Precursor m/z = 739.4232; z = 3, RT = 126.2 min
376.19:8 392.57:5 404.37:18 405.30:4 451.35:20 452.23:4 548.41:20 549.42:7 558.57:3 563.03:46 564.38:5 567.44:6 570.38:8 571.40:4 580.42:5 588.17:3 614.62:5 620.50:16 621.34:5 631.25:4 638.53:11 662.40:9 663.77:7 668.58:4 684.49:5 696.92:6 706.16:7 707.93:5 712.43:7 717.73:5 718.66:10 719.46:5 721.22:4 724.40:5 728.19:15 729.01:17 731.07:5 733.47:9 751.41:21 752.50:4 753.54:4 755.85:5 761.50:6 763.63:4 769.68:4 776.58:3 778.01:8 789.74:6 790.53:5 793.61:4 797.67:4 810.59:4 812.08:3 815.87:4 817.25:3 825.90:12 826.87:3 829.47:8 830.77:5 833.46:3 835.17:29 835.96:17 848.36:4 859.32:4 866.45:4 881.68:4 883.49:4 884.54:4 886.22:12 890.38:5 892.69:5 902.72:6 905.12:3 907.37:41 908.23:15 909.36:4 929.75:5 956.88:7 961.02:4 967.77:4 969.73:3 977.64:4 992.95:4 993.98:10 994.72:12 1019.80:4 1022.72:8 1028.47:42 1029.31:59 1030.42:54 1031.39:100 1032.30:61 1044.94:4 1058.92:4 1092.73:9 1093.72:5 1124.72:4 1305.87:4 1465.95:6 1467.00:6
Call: unknown

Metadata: The analysed material came from Homo sapiens. Recorded for this sample: strain: Ramos; material: cells. Digest: trypsin. Ions fragmented via CID. Fragment masses are of low resolution, good to about 0.5 m/z.